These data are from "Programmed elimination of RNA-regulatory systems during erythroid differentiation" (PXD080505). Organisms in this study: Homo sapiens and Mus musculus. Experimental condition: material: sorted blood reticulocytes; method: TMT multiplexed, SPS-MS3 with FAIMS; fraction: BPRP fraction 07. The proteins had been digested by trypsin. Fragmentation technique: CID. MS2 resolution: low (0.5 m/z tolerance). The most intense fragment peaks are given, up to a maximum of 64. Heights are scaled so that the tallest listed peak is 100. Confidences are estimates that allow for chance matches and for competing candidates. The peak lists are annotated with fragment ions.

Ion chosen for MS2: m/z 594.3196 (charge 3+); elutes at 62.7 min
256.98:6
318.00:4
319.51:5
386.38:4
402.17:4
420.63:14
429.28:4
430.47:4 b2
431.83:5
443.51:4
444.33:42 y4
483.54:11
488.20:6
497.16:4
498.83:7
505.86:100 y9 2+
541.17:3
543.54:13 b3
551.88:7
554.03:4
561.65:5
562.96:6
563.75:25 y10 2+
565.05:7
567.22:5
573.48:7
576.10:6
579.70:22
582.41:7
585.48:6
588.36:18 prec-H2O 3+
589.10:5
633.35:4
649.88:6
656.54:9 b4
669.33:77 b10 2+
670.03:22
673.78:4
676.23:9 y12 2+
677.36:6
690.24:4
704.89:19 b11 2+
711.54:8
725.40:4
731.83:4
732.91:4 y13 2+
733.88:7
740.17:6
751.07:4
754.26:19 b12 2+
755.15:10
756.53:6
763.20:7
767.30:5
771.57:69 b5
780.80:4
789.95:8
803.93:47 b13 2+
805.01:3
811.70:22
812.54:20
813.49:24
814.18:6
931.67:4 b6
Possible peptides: {"(+229.16)-SILLDC(+57.02)ATPDAVVR, carrying a sodium ion in place of a proton (+21.982 Da) at an undetermined site": "fairly confident, 90%"}
Protein's organism: Mus musculus